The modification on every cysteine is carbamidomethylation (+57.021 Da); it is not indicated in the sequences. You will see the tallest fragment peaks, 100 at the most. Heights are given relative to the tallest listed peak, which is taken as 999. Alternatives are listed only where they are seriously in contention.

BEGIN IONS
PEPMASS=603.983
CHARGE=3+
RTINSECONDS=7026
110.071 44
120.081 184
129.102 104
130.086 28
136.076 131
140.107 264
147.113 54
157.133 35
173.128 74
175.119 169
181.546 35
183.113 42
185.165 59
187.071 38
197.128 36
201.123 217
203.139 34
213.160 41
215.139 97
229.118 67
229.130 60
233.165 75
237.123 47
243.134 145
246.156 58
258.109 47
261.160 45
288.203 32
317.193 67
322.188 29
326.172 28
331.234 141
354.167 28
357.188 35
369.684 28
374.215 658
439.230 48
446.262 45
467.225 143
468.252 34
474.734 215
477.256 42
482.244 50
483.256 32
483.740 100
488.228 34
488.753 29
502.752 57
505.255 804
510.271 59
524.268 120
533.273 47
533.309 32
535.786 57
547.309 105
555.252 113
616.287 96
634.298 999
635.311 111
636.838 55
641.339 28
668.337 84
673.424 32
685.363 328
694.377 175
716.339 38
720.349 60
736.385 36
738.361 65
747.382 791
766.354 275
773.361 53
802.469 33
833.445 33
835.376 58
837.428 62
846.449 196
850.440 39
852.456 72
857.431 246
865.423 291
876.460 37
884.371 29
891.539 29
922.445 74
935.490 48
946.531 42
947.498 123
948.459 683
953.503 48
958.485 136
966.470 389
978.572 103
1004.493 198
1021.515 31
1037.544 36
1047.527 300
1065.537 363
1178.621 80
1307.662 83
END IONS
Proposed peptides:
- RPDADLK[Propionyl]TYFTDK[Propionyl]K [0.40]
Observed mass: 1808.927 Da
Interpreted peaks: 120.081: imm. F, 129.102: y1-H2O, 130.086: y1-NH3, 136.076: imm. Y, 147.113: y1, 331.234: y2, 446.262: y3, 468.252: b8-H2O++, 477.256: b8++, 547.309: y4, 555.252: b5, 668.337: b6, 694.377: y5, 852.456: b7, 935.490: b8-H2O, 953.503: b8, 958.485: y7

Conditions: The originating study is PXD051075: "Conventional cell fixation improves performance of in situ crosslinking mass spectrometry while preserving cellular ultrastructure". Species listed for the study: Escherichia coli and Homo sapiens. Sample details: strain: A549; material: cells; treatment: 4% formaldehyde fixation; dose: 1 mM labeling reagent; time: 30 min labeling; medium: Ham's F-12K with 10% FBS. Proteolytic enzyme: trypsin. Tandem mass spectra were obtained on Orbitrap Eclipse by means of HCD fragmentation.